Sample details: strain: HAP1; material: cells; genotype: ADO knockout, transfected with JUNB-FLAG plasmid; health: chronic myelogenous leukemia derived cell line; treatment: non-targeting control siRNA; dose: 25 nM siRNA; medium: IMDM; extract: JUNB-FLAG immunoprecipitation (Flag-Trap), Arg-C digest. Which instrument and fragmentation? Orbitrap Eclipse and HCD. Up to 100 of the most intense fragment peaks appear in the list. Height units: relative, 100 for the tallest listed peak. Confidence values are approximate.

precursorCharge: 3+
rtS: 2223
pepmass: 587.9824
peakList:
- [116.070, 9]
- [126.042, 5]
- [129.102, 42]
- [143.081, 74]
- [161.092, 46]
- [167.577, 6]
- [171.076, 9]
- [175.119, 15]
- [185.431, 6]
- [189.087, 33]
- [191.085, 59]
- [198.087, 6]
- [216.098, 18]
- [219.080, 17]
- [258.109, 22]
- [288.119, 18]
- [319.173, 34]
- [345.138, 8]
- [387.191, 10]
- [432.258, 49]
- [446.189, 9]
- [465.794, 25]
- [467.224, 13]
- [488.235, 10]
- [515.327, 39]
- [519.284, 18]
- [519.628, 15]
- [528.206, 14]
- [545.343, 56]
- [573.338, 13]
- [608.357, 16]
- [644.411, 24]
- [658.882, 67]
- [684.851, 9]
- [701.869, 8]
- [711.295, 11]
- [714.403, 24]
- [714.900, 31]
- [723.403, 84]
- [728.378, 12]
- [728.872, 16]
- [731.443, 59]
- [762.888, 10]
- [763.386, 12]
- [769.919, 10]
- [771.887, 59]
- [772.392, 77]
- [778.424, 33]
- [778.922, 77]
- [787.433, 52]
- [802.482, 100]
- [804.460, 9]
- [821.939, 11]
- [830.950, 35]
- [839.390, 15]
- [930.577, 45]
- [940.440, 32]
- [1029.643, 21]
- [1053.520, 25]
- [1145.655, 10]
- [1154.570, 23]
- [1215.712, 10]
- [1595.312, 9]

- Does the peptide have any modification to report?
  No.

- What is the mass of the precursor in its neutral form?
  That works out to 1760.925 Da: (m/z − 1.00728) × 3.

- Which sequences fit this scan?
  * TSQETADVKASVLLGSR: secure, 99%

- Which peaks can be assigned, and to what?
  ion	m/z
y8+	802.482
y14++	723.403
y15-NH3++	778.922
y13++	658.882
y7+	731.443
y5+	545.343
y15++	787.433
y4+	432.258
a2+	161.092
y9+	930.577
y10++	515.327
y16++	830.950
y3+	319.173
b2+	189.087
y15-H2O++	778.424
y9++	465.794
y6+	644.411
int QE	258.109
y10+	1029.643
int TAD	288.119
int SQ	216.098
y12++	608.357
y1+	175.119
y16-H2O++	821.939
int TADV	387.191
y12+	1215.712
b2-H2O+	171.076
b4+	446.189
int SQ-H2O	198.087

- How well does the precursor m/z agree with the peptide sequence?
  By calculation the m/z is 587.9829, which means an error of -0.8 ppm.